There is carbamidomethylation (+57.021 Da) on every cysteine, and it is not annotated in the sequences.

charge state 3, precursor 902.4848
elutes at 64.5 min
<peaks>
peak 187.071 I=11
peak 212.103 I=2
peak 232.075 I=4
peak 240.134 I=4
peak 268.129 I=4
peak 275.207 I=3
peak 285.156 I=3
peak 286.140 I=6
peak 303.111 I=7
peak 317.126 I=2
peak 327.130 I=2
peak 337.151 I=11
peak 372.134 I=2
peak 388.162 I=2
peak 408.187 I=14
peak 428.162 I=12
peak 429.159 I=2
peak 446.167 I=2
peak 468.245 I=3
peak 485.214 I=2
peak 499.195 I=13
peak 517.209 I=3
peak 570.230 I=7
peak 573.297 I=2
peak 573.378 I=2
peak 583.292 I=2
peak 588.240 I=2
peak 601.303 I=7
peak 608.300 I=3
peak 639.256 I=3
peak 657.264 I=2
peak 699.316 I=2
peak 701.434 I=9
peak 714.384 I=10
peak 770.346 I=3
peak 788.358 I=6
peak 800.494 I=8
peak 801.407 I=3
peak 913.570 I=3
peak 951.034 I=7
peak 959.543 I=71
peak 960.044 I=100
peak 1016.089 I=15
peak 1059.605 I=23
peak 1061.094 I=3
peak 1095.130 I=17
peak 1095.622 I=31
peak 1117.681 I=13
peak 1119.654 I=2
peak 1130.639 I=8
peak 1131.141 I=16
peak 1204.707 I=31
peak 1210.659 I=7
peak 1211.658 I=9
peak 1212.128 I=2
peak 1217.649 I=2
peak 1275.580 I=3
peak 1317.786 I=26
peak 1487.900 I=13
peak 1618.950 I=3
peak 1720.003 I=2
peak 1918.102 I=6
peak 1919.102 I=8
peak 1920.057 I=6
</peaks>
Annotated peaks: y2 (275.21), y5 (573.38), y6 (701.43), y7 (800.49), y8 (913.57), y10 (1117.68), y11 (1204.71), y12 (1317.79), y14 (1487.90), y15 (1618.95), y16 (1720.00), y18 (1918.10), y18(2+) (959.54), y19(2+) (1016.09), y20(2+) (1059.61), y21(2+) (1095.13), y22(2+) (1130.64), y23(2+) (1210.66), b2 (187.07), b3 (286.14), b4 (446.17), b5 (517.21), b6 (588.24), b8 (788.36), b13 (1275.58), y18-17(2+) (951.03), b3-18 (268.13), b4-18 (428.16), b5-18 (499.20), b6-18 (570.23), b7-18 (657.26), b8-18 (770.35), int(CA) (232.08), int(CAA) (303.11), int(GVC) (317.13), int(PTTMGI) (601.30), y18(2+) iso1 (960.04), y21(2+) iso1 (1095.62), y22(2+) iso1 (1131.14), y18 iso1 (1919.10)
Top hit: EGVCAASLPTTMGIISGFLVQNALKK 0.99
Modified residues: only the fixed ones
Elemental formula: C119H201N31O36S2
Theoretical neutral mass: 2704.4292 Da
Matched intensity: 84%
Source protein: Ubiquitin-like modifier-activating enzyme 5 (NEZAVI_LOCUS3528, A0A9P0GYT0)
Protein's organism: Nezara viridula
Order taken from the database: E1-G2, P9-T10, G17-F18, N22-L24

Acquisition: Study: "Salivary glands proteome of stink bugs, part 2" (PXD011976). The sample was sourced from Nezara viridula. Conditions of this sample: material: salivary glands; sex and stage: mature female; extract: soluble protein extract, trypsin digest. Proteolysis: trypsin. The instrument was Q Exactive Plus.